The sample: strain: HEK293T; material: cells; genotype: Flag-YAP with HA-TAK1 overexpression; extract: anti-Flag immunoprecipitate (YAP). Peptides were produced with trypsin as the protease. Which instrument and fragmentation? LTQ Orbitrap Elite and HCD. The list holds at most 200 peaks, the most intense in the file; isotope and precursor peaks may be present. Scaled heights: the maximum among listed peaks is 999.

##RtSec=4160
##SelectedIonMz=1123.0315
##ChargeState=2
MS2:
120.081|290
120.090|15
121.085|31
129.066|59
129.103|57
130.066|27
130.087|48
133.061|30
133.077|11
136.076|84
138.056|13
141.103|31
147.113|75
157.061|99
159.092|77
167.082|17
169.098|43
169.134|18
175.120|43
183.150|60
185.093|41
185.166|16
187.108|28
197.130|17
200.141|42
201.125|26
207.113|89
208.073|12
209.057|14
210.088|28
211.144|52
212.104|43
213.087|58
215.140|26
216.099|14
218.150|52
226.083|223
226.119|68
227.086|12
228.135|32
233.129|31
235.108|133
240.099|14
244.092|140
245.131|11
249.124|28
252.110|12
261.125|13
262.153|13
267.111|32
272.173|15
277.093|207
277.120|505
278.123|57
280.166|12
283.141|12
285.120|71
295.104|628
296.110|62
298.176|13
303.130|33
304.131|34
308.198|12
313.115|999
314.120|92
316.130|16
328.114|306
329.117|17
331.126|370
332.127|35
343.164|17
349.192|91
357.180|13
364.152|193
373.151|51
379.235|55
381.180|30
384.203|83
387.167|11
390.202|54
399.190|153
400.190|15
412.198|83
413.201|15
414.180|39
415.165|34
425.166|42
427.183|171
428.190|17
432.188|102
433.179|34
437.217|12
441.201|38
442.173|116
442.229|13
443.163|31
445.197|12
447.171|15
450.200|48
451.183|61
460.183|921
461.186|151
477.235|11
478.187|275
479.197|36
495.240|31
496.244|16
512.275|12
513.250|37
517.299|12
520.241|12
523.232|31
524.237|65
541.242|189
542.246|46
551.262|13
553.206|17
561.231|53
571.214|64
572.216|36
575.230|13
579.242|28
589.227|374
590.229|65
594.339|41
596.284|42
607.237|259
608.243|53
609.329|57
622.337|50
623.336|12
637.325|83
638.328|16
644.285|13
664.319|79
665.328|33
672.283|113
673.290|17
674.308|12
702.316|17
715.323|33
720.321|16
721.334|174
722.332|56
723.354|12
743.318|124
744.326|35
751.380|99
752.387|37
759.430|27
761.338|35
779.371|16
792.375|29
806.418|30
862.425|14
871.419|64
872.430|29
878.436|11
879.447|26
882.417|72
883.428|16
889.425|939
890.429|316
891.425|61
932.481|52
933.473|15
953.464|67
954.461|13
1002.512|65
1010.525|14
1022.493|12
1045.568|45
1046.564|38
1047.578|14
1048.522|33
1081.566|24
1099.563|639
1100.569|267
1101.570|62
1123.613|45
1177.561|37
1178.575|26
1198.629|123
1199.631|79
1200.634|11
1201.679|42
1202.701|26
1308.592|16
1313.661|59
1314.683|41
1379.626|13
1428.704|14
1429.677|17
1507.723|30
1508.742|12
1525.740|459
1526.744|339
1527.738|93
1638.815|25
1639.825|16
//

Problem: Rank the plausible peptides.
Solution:
#1 [+27.9949]-QSSFEIPDDVPLPAGWEMAK (prob. 0.90)

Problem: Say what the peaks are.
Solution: b3-H2O (313.115); y8 (889.425); b4-H2O (460.183); y10 (1099.563); internal FE (277.120); y14 (1525.740); b5-H2O (589.227); b3 (331.126); y14 isotope (1526.744); y8 isotope (890.429); internal PDD (328.114); immonium F (120.081); y10 isotope (1100.569); b5 (607.237); b2-H2O (226.083); internal SFE (364.152); internal PAGWE (541.242); y6 (721.334); internal PDDV (427.183); b4-H2O isotope (461.186); b2 (244.092); internal SF (235.108); y11 (1198.629); internal PAGWEM (672.283); b1 (157.061); y14 2nd isotope (1527.738); internal EMA-H2O (314.120); y3 (349.192); internal SF-CO (207.113); internal PAGW (412.198); internal PDDVPL (637.325); y5 (664.319); y11 isotope (1199.631); immonium W (159.092); y1 (147.113); internal PAG (226.119); y9 (1002.512); internal PDDVP (524.237); b5-H2O isotope (590.229); y8-H2O (871.419); y10 2nd isotope (1101.570); y8 2nd isotope (891.425); internal SSFE (451.183); internal IP-CO (183.150); a1 (129.066); y12 (1313.661); internal PD (213.087); y1-H2O (129.103); internal FE isotope (278.123); y6 isotope (722.332); internal PLPA (379.235); internal FEI (390.202); b5 isotope (608.243); y2 (218.150); internal IP (211.144); internal GWE (373.151); internal PLPAGW (622.337); y1-NH3 (130.087); internal PAGWE isotope (542.246); internal PA (169.098); y2-H2O (200.141); internal PD-CO (185.093); internal IPDD (441.201); internal EMA (332.127); a3 (303.130); y5 isotope (665.328); immonium F isotope (121.085); internal PA-CO (141.103); y7 (792.375); a5 (579.242); internal FE-CO (249.124); y2-NH3 (201.125); y15 (1638.815); y10-H2O (1081.566); internal VP-CO (169.134); internal PDDV isotope (428.190); internal PAGWEM isotope (673.290); internal VP (197.130); b6-H2O (702.316); internal PDD isotope (329.117); internal WE (316.130); y15 isotope (1639.825); internal PDDVPL isotope (638.328); b6 (720.321); internal WEM (447.171); internal PAGW isotope (413.201); a2 (216.099); y13 (1428.704); internal PLPAGW isotope (623.336); internal PLP (308.198); b2-H2O isotope (227.086); y11 2nd isotope (1200.634); internal SFEI (477.235)

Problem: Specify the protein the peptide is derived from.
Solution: Transcriptional coactivator YAP1 (YAP1, P46937), residues 162 to 181.

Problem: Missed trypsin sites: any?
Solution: Zero.

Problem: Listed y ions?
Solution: y1, y2, y3, y5, y6, y7, y8, y9, y10, y11, y12, y13, y14 and y15.

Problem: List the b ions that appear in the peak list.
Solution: b1, b2, b3, b5 and b6.